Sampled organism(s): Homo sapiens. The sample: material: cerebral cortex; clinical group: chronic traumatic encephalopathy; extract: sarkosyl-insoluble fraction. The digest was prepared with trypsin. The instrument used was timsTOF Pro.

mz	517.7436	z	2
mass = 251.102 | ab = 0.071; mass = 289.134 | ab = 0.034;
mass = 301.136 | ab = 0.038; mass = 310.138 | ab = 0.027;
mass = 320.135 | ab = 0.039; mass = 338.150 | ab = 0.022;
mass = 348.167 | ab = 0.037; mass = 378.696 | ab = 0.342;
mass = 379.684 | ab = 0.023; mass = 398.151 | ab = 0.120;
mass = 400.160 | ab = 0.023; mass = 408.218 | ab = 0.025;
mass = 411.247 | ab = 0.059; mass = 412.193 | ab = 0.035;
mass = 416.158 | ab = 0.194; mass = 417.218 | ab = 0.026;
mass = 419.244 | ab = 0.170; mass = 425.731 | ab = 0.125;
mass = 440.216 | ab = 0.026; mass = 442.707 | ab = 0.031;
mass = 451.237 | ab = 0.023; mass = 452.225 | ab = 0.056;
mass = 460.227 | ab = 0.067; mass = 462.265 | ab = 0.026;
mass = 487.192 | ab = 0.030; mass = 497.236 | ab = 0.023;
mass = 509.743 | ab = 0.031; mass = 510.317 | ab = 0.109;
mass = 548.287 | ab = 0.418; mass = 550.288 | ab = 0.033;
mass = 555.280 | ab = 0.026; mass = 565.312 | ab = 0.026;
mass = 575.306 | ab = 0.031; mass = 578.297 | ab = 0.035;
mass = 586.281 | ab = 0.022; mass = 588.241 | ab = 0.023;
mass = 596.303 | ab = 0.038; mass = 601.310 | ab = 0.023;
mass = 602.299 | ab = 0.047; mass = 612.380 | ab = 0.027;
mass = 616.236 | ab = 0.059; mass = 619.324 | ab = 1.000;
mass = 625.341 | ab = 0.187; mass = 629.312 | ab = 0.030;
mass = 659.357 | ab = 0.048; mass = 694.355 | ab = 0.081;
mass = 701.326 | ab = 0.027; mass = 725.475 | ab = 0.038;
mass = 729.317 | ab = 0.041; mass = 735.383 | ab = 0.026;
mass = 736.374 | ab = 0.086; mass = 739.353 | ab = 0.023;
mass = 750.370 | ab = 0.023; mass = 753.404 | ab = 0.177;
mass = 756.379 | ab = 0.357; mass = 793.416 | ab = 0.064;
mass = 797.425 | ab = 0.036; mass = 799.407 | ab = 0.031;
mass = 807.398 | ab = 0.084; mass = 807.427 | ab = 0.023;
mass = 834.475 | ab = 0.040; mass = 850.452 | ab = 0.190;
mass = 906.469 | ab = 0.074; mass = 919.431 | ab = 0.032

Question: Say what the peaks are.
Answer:
419.244 → y3 +LMR
548.287 → y4 +E
619.324 → y5 +A
756.379 → y6 +H
378.696 → y6(2+)
460.227 → y7(2+) +Y
416.158 → b3 +DYH
487.192 → b4 +A
616.236 → b5 +E
729.317 → b6 +L
289.134 → y2-NH3
601.310 → y5-H2O
602.299 → y5-NH3
739.353 → y6-NH3
398.151 → b3-H2O
251.102 → a2
588.241 → a5
701.326 → a6

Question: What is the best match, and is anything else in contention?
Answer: DYHAELMR
Match confidence: 0.99
Not ruled out: -